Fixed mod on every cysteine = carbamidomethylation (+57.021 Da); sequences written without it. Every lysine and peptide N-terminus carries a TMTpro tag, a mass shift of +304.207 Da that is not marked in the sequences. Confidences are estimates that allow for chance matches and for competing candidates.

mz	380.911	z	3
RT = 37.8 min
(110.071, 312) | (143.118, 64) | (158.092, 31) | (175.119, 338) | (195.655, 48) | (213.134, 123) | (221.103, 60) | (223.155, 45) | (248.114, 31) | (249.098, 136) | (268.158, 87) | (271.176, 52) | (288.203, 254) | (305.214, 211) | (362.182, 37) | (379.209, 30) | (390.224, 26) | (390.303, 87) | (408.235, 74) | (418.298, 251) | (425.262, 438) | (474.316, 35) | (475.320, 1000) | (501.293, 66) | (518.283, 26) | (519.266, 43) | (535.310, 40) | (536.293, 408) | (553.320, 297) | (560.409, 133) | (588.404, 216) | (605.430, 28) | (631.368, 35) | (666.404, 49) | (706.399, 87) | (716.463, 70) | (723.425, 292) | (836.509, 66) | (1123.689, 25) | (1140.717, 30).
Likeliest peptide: LGLQHLR - 99%
Mods: only the fixed ones | Formula: C45[13C]7H90N14[15N]2O12 | Matched intensity: 85% | Backbone bonds with an ion: 6 of 6 | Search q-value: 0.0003 | Taxon: Rattus norvegicus | Stretches of unproven order: none
Matched peaks: b2 475.320, y3 425.262, y4-17 536.293, y1 175.119, immonium H 110.071, y4 553.320, y6 723.425, y2 288.203, b1 418.298, b3 588.404, intact tag 305.214, a3 560.409, y3^2 213.134, y6-17 706.399, a1 390.303, y3-17 408.235, b4 716.463, y2-17 271.176, y5 666.404, y4-18 535.310, y1-17 158.092, int(LQH) 379.209, precursor 1140.717

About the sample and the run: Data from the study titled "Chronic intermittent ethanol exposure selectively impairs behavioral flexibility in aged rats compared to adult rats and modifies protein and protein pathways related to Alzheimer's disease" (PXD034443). Biological source: Rattus norvegicus. Conditions of this sample: material: hippocampus; time: aged (70 weeks old at start); tmt mix: ethanol gavage and water gavage rats; fraction: 15. Proteolytic enzyme: trypsin. Acquisition was done on Q Exactive HF.